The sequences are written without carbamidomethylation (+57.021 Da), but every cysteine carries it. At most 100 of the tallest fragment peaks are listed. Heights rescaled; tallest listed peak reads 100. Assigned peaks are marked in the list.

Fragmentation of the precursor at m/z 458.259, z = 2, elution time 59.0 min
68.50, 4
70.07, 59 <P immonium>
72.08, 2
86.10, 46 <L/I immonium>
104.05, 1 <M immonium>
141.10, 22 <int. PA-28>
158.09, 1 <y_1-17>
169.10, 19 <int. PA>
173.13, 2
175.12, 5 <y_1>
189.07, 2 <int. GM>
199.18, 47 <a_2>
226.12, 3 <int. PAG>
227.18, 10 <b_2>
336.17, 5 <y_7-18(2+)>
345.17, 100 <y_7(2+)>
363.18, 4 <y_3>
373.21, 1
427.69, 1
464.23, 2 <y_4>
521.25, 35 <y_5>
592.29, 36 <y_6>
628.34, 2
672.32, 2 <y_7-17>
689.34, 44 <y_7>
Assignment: LIPAGTGMR [very strong]
Modifications: none
Explained intensity: 97%
Cleavages seen: 6 of 8
Observed mass: 914.503 Da
Stretches of unproven order: G7-M8

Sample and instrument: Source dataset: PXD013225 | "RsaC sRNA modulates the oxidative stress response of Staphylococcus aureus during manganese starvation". The sample was prepared from Staphylococcus aureus. The proteins had been digested by trypsin.